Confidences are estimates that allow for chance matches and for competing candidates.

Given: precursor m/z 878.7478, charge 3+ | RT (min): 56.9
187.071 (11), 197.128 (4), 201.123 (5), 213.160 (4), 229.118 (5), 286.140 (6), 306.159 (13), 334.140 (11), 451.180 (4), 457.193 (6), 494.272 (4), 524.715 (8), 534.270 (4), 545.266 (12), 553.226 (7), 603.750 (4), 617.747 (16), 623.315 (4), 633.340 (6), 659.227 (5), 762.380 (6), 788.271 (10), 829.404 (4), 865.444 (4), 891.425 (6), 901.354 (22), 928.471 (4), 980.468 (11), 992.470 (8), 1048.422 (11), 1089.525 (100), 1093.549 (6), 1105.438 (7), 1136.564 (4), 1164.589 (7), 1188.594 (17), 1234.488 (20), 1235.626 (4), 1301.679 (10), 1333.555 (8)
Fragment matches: y9 at 1089.53 | b7 at 901.35 | b10 at 1234.49 | y10 at 1188.59 | b10^2 at 617.75 | y2 at 306.16 | y9^2 at 545.27 | int. GE at 187.07 | b8 at 1048.42 | int. FGE at 334.14 | y11 at 1301.68 | b6 at 788.27 | b8^2 at 524.72 | b11 at 1333.56 | y8 at 992.47 | b9^2 at 553.23 | b9 at 1105.44 | y7 at 891.43 | int. GEV at 286.14 | y6 at 762.38 | int. PTEE at 457.19 | y5 at 633.34 | int. EV at 229.12 | int. EV-28 at 201.12 | b5 at 659.23 | b7^2 at 451.18 | int. VP at 197.13 | y4 at 534.27 | int. VL at 213.16
Peptide: M[Oxidation]HNMEELFGEVLVPTEEVVEMR
P(correct): 60%
Close rivals: MHNM[Oxidation]EELFGEVLVPTEEVVEMR (prob. 40%)
The fragments leave the site open.
Protein match: Transcription termination/antitermination protein NusG (nusG, B6ENR8)
Species: Aliivibrio salmonicida
Neutral mass: 2633.222 Da
Likely also present: AHYVLMNVESEQAAIDELETAFR, charge 3, m/z 879.43; its peaks: y4 at 494.27 | y5 at 623.32 | b7 at 829.40 | y7 at 865.44 | b8 at 928.47 | y8 at 980.47 | y9 at 1093.55 | y10 at 1164.59 | y11 at 1235.63

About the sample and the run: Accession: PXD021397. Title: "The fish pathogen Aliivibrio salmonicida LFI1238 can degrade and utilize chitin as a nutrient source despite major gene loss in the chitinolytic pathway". The sample was taken from Aliivibrio salmonicida LFI1238. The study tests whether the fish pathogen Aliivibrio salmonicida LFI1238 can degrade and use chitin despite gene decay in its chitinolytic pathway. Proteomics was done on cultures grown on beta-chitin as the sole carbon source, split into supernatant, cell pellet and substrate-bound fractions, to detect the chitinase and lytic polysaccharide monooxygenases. Conditions of this sample: strain: LFI1238; medium: minimal medium with 1% beta-chitin as sole carbon source; time: mid-exponential phase. The proteins were cleaved with trypsin. Fragment spectra were generated by HCD and measured on Q Exactive.